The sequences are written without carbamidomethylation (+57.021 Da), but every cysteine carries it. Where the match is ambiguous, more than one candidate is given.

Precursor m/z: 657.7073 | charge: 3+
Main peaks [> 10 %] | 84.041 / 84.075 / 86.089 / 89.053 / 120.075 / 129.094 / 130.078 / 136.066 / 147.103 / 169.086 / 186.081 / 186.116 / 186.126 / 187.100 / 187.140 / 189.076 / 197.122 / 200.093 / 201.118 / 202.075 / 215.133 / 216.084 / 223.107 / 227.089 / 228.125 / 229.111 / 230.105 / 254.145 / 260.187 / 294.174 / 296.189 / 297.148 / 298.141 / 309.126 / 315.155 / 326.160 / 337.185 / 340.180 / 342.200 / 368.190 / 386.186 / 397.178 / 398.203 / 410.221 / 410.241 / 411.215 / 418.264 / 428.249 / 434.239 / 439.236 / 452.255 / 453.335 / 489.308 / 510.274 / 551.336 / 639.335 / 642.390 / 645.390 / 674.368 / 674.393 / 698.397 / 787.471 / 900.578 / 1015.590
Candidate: NVTILTNSLDIINAASALK
Assignment confidence: good, 90%
Modified residues: none; Explained intensity: 17%; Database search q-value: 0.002; Order taken from the database: N1-I4, L5-T6, N7-L9, N13-A14, S16-K19
Assigned peaks:
| m/z | ion |
|---|---|
| 787.471 | y8 |
| 418.264 | y4 |
| 489.308 | y5 |
| 900.578 | y9 |
| 410.241 | b4-18 |
| 674.393 | y7 |
| 1015.590 | y10 |
| 298.141 | b3-17 |
| 428.249 | b4 |
| 642.390 | b6 |
| 186.126 | a2 |

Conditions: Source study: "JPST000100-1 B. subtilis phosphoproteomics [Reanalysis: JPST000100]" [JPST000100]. Material from Bacillus subtilis was analysed. Recorded for this sample: extract: phosphopeptide enrichment. The proteins underwent trypsin digestion. The spectra were recorded on TripleTOF 5600.